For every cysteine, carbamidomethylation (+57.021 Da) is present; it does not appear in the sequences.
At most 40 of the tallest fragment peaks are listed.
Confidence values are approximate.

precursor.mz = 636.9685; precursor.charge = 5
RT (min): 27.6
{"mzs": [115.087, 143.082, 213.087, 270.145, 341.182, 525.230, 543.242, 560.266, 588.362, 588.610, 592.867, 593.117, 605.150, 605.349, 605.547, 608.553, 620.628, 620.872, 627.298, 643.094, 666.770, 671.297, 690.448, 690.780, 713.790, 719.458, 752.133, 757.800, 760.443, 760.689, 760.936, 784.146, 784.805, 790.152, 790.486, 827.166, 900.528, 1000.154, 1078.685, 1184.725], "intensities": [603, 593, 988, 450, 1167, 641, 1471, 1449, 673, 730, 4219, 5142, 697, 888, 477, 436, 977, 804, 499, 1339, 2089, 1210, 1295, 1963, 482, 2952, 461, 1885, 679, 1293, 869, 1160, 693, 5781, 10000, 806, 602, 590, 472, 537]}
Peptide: AAPTAASDQPDSAATTEKAKKIKNLKKKLR - probable
Modified residues: none
Monoisotopic mass: 3179.7990 Da
Error: +2.2 ppm
Bonds covered: 8 of 29
Protein: Partner of Y14 and mago (PYM1, Q9BRP8)
Location: 133-162
Species: Homo sapiens
Order not shown by the fragments: P3-T4, A5-Q9, T15-R30
Identified fragments:
- 115.087: a2+
- 143.082: b2+
- 270.145: internal APT
- 341.182: b4+
- 543.242: internal PTAASD
- 608.553: y28^5
- 643.094: y16+++
- 666.770: y17+++
- 690.448: y18+++
- 690.780: y18+++ isotope
- 719.458: y19+++
- 757.800: y20+++
- 790.152: y21+++
- 790.486: y21+++ isotope
- 1078.685: y19++
- 1184.725: y21++

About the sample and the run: Source organism: Homo sapiens. enzyme=trypsin. The experiment used HCD for fragmentation.